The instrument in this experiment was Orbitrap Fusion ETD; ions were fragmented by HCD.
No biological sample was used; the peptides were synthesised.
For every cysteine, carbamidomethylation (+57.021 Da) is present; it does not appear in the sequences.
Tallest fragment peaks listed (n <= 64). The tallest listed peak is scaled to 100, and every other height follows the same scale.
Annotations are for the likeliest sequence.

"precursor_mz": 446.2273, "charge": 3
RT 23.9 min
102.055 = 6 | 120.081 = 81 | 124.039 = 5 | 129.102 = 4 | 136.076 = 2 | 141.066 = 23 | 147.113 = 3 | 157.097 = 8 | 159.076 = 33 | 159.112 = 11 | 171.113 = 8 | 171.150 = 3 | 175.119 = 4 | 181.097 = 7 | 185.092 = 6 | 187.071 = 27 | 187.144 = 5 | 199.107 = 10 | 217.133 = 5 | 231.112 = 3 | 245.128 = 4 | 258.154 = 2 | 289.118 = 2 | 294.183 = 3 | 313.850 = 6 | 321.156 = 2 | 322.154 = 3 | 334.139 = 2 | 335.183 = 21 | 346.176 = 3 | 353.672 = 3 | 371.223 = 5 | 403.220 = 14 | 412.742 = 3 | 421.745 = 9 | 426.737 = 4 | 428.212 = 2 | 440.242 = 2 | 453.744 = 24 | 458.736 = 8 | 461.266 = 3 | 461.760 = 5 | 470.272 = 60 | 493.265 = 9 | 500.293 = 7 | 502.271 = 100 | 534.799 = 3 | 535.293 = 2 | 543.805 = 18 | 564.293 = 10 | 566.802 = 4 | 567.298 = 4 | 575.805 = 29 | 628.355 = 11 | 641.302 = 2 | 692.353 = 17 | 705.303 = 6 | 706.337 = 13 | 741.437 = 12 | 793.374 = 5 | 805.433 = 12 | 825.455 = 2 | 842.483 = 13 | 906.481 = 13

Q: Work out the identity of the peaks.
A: 175.119 (y1); 322.154 (y2); 564.293 (y4); 692.353 (y5); 805.433 (y6); 403.220 (y6^2); 906.481 (y7); 453.744 (y7^2); 502.271 (y8^2); 335.183 (y8^3); 575.805 (y9^2); 187.071 (b2); 334.139 (b3); 258.154 (y2-CH4SO); 500.293 (y4-CH4SO); 628.355 (y5-CH4SO); 741.437 (y6-CH4SO); 371.223 (y6-CH4SO^2); 842.483 (y7-CH4SO); 421.745 (y7-CH4SO^2); 470.272 (y8-CH4SO^2); 493.265 (y8-H2O^2); 543.805 (y9-CH4SO^2); 566.802 (y9-H2O^2); 159.076 (a2); 171.113 (internal PT-CO); 181.097 (internal PT-H2O); 199.107 (internal PT); 217.133 (internal FP-CO); 245.128 (internal FP); 346.176 (internal FPT); 102.055 (Imm-E); 120.081 (Imm-F); 567.298 (y9-H2O^2 13C)

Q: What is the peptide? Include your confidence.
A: GEFPTLQNKM(+15.99)R (0.99)